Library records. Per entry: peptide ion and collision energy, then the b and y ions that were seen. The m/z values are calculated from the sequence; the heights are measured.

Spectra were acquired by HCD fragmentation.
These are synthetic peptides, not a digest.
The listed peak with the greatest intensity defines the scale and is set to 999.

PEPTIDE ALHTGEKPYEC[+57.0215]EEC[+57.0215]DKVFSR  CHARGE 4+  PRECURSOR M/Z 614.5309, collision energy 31
175.119/256 "y(1)"
185.128/139 "b(2)"
262.151/111 "y(2)"
318.695/218 "y(5)++"
322.187/642 "b(3)"
376.208/62 "y(6)++"
409.219/806 "y(3)"
423.235/121 "b(4)"
456.224/284 "y(7)++"
480.257/56 "b(5)"
499.259/68 "b(9)++"
508.288/795 "y(4)"
520.745/163 "y(8)++"
573.576/483 "y(13)+++"
609.299/235 "b(6)"
616.275/157 "y(14)+++"
636.383/237 "y(5)"
665.282/450 "y(10)++"
678.296/284 "y(16)+++"
708.317/72 "b(12)++"
711.979/999 "y(17)+++"
729.803/429 "y(11)++"
737.394/142 "b(7)"
751.410/123 "y(6)"
757.665/496 "y(18)+++"
811.335/362 "y(12)++"
852.853/57 "b(14)++"
859.861/895 "y(13)++"
910.367/97 "b(15)++"
911.440/135 "y(7)"
923.909/65 "y(14)++"
1016.941/67 "y(16)++"
1040.483/68 "y(8)"

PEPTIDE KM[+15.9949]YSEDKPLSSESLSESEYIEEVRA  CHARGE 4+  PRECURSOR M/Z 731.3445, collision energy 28
246.156/131 "y(2)"
345.224/124 "y(3)"
358.701/97 "y(6)++"
474.267/247 "y(4)"
603.310/999 "y(5)"
706.324/98 "b(12)++"
716.394/582 "y(6)"
749.840/180 "b(13)++"
806.382/339 "b(14)++"
849.898/155 "b(15)++"
879.457/515 "y(7)"
914.419/236 "b(16)++"
957.935/205 "b(17)++"
1008.500/201 "y(8)"
1022.457/587 "b(18)++"
1103.988/218 "b(19)++"

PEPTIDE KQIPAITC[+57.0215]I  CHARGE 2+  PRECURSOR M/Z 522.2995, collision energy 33
132.102/321 "y(1)"
234.152/18 "b(4)++"
257.161/107 "b(2)"
269.671/13 "b(5)++"
292.133/999 "y(2)"
326.213/21 "b(6)++"
370.245/853 "b(3)"
376.737/77 "b(7)++"
393.180/391 "y(3)"
456.752/8 "b(8)++"
467.298/31 "b(4)"
506.264/29 "y(4)"
538.335/874 "b(5)"
577.301/15 "y(5)"
651.419/737 "b(6)"
674.354/311 "y(6)"
752.466/370 "b(7)"
787.438/24 "y(7)"
912.497/148 "b(8)"

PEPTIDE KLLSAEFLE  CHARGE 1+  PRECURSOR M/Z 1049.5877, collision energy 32
148.060/23 "y(1)"
242.186/112 "b(2)"
261.145/66 "y(2)"
355.270/418 "b(3)"
408.213/77 "y(3)"
442.302/258 "b(4)"
513.340/582 "b(5)"
642.382/844 "b(6)"
695.325/23 "y(6)"
789.451/999 "b(7)"
808.409/32 "y(7)"
902.535/722 "b(8)"

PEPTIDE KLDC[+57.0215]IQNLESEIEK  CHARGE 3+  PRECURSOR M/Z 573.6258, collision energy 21
147.113/62 "y(1)"
242.186/36 "b(2)"
259.126/7 "b(4)++"
276.155/65 "y(2)"
303.161/38 "y(5)++"
315.668/81 "b(5)++"
357.213/43 "b(3)"
367.682/26 "y(6)++"
379.697/238 "b(6)++"
389.239/53 "y(3)"
424.224/127 "y(7)++"
436.718/442 "b(7)++"
481.245/84 "y(8)++"
493.260/353 "b(8)++"
517.244/185 "b(4)"
518.282/52 "y(4)"
545.275/97 "y(9)++"
557.782/89 "b(9)++"
601.298/18 "b(10)++"
601.817/22 "y(10)++"
605.314/677 "y(5)"
630.328/396 "b(5)"
665.819/13 "b(11)++"
681.832/11 "y(11)++"
722.361/9 "b(12)++"
734.357/999 "y(6)"
739.346/9 "y(12)++"
758.387/197 "b(6)"
786.882/13 "b(13)++"
795.888/2 "y(13)++"
847.441/182 "y(7)"
872.429/386 "b(7)"
961.484/286 "y(8)"
985.514/46 "b(8)"
1089.542/18 "y(9)"
1114.556/6 "b(9)"
1330.631/4 "b(11)"

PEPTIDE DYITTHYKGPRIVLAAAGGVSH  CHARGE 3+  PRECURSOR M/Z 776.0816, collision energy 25
156.077/999 "y(1)"
243.109/546 "y(2)"
279.098/333 "b(2)"
392.182/100 "b(3)"
456.220/80 "y(5)"
493.229/93 "b(4)"
652.875/257 "y(14)++"
716.923/190 "y(15)++"
731.336/95 "b(6)"
798.454/210 "y(16)++"
866.984/297 "y(17)++"
917.508/212 "y(18)++"
936.012/161 "b(17)++"
968.032/469 "y(19)++"
993.034/233 "b(19)++"
1042.568/541 "b(20)++"
1086.084/745 "b(21)++"

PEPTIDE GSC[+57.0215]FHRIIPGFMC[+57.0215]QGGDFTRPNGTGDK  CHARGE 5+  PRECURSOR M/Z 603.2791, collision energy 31
145.061/8 "b(2)"
147.113/138 "y(1)"
262.140/44 "y(2)"
305.091/20 "b(3)"
319.161/77 "y(3)"
373.164/37 "b(6)++"
420.209/36 "y(4)"
422.717/27 "y(8)++"
429.706/110 "b(7)++"
473.241/107 "y(9)++"
477.230/54 "y(5)"
486.248/230 "b(8)++"
534.774/32 "b(9)++"
546.775/272 "y(10)++"
563.285/425 "b(10)++"
589.219/17 "b(5)"
604.289/999 "y(11)++"
632.799/269 "y(12)++"
636.819/784 "b(11)++"
661.310/880 "y(13)++"
681.300/20 "y(19)+++"
688.326/141 "y(7)"
702.339/209 "b(12)++"
725.339/181 "y(14)++"
745.320/56 "b(6)"
782.354/51 "b(13)++"
805.355/122 "y(15)++"
844.427/38 "y(8)"
858.404/27 "b(7)"
945.475/44 "y(9)"
971.488/327 "b(8)"
1092.543/25 "y(10)"
1125.562/47 "b(10)"
1272.631/49 "b(11)"
1403.671/19 "b(12)"

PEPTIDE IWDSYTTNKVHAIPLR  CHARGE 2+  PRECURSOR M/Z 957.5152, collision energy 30
175.119/170 "y(1)"
300.171/227 "b(2)"
385.256/999 "y(3)"
415.198/153 "b(3)"
498.340/216 "y(4)"
502.230/84 "b(4)"
524.325/16 "y(9)++"
569.377/294 "y(5)"
574.849/33 "y(10)++"
625.372/120 "y(11)++"
665.293/30 "b(5)"
706.436/680 "y(6)"
706.904/123 "y(12)++"
750.420/487 "y(13)++"
766.341/25 "b(6)"
805.504/367 "y(7)"
807.934/420 "y(14)++"
900.973/414 "y(15)++"
933.599/197 "y(8)"
981.431/19 "b(8)"
1047.642/245 "y(9)"
1109.526/43 "b(9)"
1148.690/327 "y(10)"
1208.595/160 "b(10)"
1249.738/449 "y(11)"
1345.654/72 "b(11)"
1412.801/115 "y(12)"
1416.691/102 "b(12)"
1499.833/107 "y(13)"
1529.775/192 "b(13)"
1614.860/239 "y(14)"
1739.911/23 "b(15)"

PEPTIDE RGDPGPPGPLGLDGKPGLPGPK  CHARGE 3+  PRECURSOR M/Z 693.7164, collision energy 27
147.113/158 "y(1)"
244.166/173 "y(2)"
290.646/79 "b(6)++"
329.157/659 "b(3)"
333.203/78 "y(7)++"
367.683/177 "b(8)++"
398.240/360 "y(4)"
416.209/194 "b(9)++"
425.761/180 "y(9)++"
472.751/78 "b(10)++"
483.231/290 "b(5)"
501.262/262 "b(11)++"
568.327/253 "y(12)++"
580.284/78 "b(6)"
665.398/999 "y(7)"
734.358/563 "b(8)"
798.959/202 "y(17)++"
827.470/87 "y(18)++"
841.455/101 "b(18)++"
850.515/150 "y(9)"
875.996/926 "y(19)++"
944.495/307 "b(10)"
965.541/350 "y(10)"
1001.516/280 "b(11)"
1078.625/121 "y(11)"
1114.600/155 "b(12)"
1135.647/331 "y(12)"
1229.627/209 "b(13)"
1286.649/115 "b(14)"

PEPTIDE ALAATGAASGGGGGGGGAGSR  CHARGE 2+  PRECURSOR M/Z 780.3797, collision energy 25
175.119/69 "y(1)"
256.166/276 "b(3)"
319.172/83 "y(3)"
327.203/302 "b(4)"
428.250/97 "b(5)"
485.272/80 "b(6)"
556.309/221 "b(7)"
617.282/180 "y(17)++"
627.346/221 "b(8)"
652.801/220 "y(18)++"
675.317/99 "y(9)"
688.319/92 "y(19)++"
714.378/118 "b(9)"
732.338/159 "y(10)"
789.360/268 "y(11)"
846.381/775 "y(12)"
933.413/999 "y(13)"
1004.450/463 "y(14)"
1075.488/154 "y(15)"
1113.528/87 "b(16)"
1132.509/404 "y(16)"
1170.550/965 "b(17)"
1233.557/390 "y(17)"
1304.594/153 "y(18)"

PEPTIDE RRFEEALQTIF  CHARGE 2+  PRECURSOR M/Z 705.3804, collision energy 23
166.086/97 "y(1)"
279.170/38 "y(2)"
313.210/25 "b(2)"
359.685/22 "b(5)++"
451.746/27 "b(7)++"
460.278/20 "b(3)"
508.277/34 "y(4)"
515.775/174 "b(8)++"
566.299/288 "b(9)++"
589.320/80 "b(4)"
622.841/999 "b(10)++"
718.363/105 "b(5)"
789.400/22 "b(6)"
821.440/15 "y(7)"
902.484/27 "b(7)"